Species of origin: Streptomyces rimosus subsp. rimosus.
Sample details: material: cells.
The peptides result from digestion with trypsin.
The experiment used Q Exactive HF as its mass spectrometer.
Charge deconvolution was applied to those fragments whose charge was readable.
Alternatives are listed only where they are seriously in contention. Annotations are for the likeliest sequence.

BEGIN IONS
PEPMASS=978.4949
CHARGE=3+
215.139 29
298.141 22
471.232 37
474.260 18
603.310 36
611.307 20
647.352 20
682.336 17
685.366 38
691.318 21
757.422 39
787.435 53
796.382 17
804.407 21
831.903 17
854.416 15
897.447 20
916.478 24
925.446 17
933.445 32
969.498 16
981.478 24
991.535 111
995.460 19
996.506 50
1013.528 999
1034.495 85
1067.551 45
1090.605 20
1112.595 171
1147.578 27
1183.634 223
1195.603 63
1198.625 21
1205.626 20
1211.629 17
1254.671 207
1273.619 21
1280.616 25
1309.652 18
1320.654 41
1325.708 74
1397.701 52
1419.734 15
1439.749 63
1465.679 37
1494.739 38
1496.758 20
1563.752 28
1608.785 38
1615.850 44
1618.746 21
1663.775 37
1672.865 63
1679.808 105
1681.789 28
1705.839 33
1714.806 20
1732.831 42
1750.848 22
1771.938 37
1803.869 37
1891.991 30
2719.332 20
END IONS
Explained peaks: {"y4": 474.260, "y5 +E": 603.310, "y7 +AI": 787.435, "y8 +E": 916.478, "y9 +P": 1013.528, "y10 +V": 1112.595, "y11 +A": 1183.634, "y12 +A": 1254.671, "y13 +A": 1325.708, "y14 +N": 1439.749, "y20^2": 969.498, "y30": 2719.332, "b2 +TL": 215.139, "b9": 685.366, "b11 +PD": 897.447, "b12 +V": 996.506, "b13 +A": 1067.551, "b14 +Q": 1195.603, "b16 +GG": 1309.652, "b18 +GQ": 1494.739, "b19 +N": 1608.785, "b20 +A": 1679.808, "b21 +A": 1750.848, "y16-NH3^2": 804.407, "y19-NH3^2": 925.446, "b19-NH3^2": 796.382, "b20-NH3^2": 831.903, "b21-H2O": 1732.831, "b22-H2O": 1803.869, "internal PEA": 298.141, "internal PEAIEA": 611.307}
Sequence: TLGGGGGGKPDVAQGGGQNAAAVPEAIEAVER
Reliability: confident, 99%
Close rivals: none
Monoisotopic mass: 2932.4639 Da; Precursor error: -0.3 ppm; Intensity explained: 70%; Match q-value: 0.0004; Taxon: Streptomyces rimosus